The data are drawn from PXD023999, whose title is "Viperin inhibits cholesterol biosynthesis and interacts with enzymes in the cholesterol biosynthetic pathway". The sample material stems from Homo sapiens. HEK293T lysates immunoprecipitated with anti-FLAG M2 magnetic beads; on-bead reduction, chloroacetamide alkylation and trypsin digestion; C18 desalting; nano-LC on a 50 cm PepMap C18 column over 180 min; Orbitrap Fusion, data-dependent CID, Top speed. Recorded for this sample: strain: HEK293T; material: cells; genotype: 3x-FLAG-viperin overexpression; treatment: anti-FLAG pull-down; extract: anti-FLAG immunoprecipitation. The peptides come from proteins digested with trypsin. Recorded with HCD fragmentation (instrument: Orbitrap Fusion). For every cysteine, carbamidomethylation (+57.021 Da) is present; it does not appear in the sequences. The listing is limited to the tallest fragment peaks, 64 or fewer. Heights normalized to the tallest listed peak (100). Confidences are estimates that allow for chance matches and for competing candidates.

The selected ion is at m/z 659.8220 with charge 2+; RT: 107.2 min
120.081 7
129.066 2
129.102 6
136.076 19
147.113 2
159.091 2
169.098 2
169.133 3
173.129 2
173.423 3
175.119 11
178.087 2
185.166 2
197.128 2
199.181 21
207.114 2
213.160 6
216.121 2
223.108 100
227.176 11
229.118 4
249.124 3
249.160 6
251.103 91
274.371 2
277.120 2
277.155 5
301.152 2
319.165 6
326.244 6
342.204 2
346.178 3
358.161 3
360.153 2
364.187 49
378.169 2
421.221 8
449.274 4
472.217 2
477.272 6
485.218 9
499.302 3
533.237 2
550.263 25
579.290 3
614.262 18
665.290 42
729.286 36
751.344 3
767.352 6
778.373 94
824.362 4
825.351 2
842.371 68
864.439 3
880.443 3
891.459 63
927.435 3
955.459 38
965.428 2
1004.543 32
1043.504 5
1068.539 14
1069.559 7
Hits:
1. SYLILDEYM(ox)R: 99%
Mods: oxidation on M9 | Theoretical neutral mass: 1317.6275 Da | Intensity explained: 87% | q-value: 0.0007 | Source protein: S-adenosylmethionine-dependent nucleotide dehydratase RSAD2 (RSAD2, Q8WXG1) | Position in protein: 300-309 | Taxon: Homo sapiens | Order not fixed by the main ion series: S1-Y2, Y8-M9
Identified fragments: Y immonium (136.08) | y1 (175.12) | internal LI-CO (199.18) | a2 (223.11) | internal LI (227.18) | internal LD (229.12) | internal YL-CO (249.16) | b2 (251.10) | internal YL (277.16) | internal ILD (342.20) | b3-H2O (346.18) | internal LDE (358.16) | b3 (364.19) | y3-CH4SO (421.22) | a4 (449.27) | b4 (477.27) | y3 (485.22) | y4-CH4SO (550.26) | y4 (614.26) | y5-CH4SO (665.29) | y5 (729.29) | y6-CH4SO (778.37) | y6-H2O (824.36) | y6-NH3 (825.35) | y6 (842.37) | y7-CH4SO (891.46) | y7 (955.46) | y8-CH4SO (1004.54) | y8 (1068.54)